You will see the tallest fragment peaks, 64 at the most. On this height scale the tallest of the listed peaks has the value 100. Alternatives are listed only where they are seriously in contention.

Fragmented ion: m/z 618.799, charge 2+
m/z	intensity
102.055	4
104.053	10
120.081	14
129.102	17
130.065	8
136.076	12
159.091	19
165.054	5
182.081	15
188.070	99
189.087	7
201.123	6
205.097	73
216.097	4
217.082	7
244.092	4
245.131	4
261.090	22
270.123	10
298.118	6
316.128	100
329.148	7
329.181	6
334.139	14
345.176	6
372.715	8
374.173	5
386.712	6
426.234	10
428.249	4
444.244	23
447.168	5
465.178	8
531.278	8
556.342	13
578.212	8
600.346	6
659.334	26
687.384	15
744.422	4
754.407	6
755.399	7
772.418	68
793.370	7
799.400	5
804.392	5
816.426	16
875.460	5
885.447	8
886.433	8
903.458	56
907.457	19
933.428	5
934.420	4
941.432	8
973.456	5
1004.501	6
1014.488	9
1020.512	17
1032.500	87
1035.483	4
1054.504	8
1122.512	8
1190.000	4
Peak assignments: y1 +W (205.097) | y2 +E (334.139) | y3 +M (465.178) | y8 (1020.512) | b2 +SE (217.082) | b3 +K (345.176) | b4 +V (444.244) | b5 +S (531.278) | b6 +Q (659.334) | b7 +L (772.418) | b7++ (386.712) | b8 +M (903.458) | b9 +E (1032.500) | y2-H2O (316.128) | y3-H2O (447.168) | b4-H2O (426.234) | b7-H2O (754.407) | b8-H2O (885.447) | b8-NH3 (886.433) | b9-H2O (1014.488) | a2 (189.087) | a7 (744.422) | a8 (875.460) | a9 (1004.501) | internal SQ (216.097) | internal LM (245.131) | internal ME (261.090) | internal SQL (329.181) | internal LME (374.173) | internal VSQL (428.249) | imm E (102.055) | imm M (104.053) | imm W (159.091)
Interpretation: SEKVSQLMEW
How sure: 99%
Modifications: none; Molecular formula: C54H85N13O18S; Share of listed intensity explained: 64%; Backbone bonds with an ion: 8 of 9; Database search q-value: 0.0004; Source protein: Dolichyl-diphosphooligosaccharide--protein glycosyltransferase subunit MAGT1 (MAGT1, Q9H0U3); Protein positions: 38-47; Species: Homo sapiens; Residues whose order the peaks leave open: S1-E2

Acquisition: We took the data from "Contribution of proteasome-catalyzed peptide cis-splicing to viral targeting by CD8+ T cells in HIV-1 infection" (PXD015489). Organism: Homo sapiens. Sample conditions: strain: C8166; material: T cell line cells; treatment: HIV-1 IIIB infection; extract: HLA class I-bound peptides (W6/32 immunoprecipitation). Measurement was carried out with no protease digestion. Instrument used: Orbitrap Fusion Lumos.